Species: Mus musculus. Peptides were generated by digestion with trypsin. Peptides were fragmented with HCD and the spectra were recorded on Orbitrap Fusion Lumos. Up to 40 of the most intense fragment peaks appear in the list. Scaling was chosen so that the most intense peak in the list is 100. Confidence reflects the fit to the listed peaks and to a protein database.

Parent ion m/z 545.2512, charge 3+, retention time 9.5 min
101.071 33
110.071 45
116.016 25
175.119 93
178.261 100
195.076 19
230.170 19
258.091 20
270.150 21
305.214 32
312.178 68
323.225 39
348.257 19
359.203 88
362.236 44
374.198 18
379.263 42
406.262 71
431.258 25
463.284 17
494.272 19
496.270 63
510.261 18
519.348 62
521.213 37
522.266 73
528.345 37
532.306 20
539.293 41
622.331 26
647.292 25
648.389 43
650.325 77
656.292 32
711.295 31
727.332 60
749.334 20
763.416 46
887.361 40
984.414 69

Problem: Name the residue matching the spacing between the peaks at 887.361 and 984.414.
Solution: A difference of 97.053 is observed; it matches proline (P), residue mass 97.053.

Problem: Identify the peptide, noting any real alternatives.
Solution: [TMTpro]-GC[Carbamidomethyl]QPC[Carbamidomethyl]AC[Carbamidomethyl]HPSR (0.99)

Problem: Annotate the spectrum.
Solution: 101.071 (imm Q); 110.071 (imm H); 175.119 (y(1)); 258.091 (int(PC[Carbamidomethyl])); 305.214 (cleaved tag); 359.203 (y(3)); 362.236 (b(1)); 494.272 (a(2)); 522.266 (b(2)); 622.331 (a(3)); 650.325 (b(3)); 656.292 (y(5)); 727.332 (y(6)); 887.361 (y(7)); 984.414 (y(8))

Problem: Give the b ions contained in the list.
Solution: b1, b2 and b3.